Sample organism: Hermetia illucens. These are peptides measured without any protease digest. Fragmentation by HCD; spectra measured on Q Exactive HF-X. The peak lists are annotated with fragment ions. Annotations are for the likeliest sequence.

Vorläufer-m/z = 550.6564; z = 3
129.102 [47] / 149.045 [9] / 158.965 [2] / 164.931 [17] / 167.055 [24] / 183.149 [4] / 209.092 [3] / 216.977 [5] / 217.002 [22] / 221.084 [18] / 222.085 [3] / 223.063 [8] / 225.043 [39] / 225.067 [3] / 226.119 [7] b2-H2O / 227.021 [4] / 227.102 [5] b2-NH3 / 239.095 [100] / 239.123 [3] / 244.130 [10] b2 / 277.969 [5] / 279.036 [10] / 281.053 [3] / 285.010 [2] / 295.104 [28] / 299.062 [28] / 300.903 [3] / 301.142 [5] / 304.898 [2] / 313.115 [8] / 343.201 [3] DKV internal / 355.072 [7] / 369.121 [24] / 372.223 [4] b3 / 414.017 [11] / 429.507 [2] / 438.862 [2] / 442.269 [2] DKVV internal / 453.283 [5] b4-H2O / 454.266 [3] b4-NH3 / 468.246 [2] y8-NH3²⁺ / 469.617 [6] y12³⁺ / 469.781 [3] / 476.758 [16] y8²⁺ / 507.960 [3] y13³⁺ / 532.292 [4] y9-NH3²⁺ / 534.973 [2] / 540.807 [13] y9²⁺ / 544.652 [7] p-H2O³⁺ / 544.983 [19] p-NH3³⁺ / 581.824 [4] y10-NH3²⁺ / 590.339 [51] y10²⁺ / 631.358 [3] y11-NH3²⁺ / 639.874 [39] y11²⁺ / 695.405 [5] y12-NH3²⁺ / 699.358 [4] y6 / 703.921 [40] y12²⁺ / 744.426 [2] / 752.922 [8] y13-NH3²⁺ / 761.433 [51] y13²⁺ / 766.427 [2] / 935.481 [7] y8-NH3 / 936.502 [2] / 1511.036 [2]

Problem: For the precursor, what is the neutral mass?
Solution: Computed: 1648.947 Da. Method: (m/z − 1.00728) × 3.

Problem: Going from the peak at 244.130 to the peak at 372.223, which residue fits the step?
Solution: Gap 128.093: lysine (K), residue mass 128.095.

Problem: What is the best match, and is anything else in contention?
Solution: KDKVVKPRPQQNRG (confidence 0.99)